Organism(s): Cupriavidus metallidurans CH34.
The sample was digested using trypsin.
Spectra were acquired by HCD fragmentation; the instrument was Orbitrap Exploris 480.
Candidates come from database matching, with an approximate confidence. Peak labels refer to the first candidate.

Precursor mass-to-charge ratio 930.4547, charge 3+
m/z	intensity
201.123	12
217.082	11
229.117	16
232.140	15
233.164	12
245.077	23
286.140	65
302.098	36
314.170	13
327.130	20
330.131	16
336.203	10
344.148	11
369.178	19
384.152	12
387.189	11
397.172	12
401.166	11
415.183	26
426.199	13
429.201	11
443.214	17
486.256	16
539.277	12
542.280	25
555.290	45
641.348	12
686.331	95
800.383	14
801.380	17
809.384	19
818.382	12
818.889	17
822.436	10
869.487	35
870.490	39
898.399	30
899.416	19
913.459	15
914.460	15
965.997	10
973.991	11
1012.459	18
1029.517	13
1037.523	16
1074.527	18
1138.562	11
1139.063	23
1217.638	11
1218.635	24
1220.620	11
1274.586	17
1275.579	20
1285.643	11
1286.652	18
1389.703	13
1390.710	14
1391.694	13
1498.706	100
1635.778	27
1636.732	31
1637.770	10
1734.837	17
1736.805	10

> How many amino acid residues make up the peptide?
Number of residues: 25.

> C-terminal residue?
R, that is, arginine.

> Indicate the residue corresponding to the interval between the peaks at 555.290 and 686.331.
Gap of 131.041 observed, consistent with residue mass 131.040 for methionine (M).

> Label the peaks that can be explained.
ion	m/z
y2	232.140
y5	555.290
y6	686.331
y8	898.399
y9	1012.459
y13	1498.706
y14	1635.778
y14^2	818.382
y15	1734.837
y17^2	973.991
y20^2	1138.562
b3	286.140
b4	415.183
y14-H2O^2	809.384
y18-H2O^2	1029.517
b4-H2O	397.172
b10-H2O	1037.523
a4	387.189
int. EV-CO	201.123
int. DE-CO	217.082
int. EV	229.117
int. DE	245.077
int. GDE	302.098
int. AEI	314.170
int. NPD	327.130
int. EAE	330.131
int. VVH	336.203
int. DEV	344.148
int. GDEV	401.166
int. EVEA	429.201
int. EAEI	443.214
y14^2 isotope	818.889
y20^2 isotope	1139.063

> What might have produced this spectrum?
LGDEVEAEIVVHPFELNPDMPPEGR
Assignment confidence: 99%
Competing matches: n/a

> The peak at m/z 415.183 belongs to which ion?
mz=415.183; ion=b4; description=the first 4 residues (LGDE), charge 1+

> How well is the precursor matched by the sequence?
The deviation from the calculated m/z of 930.4532 is +1.6 ppm.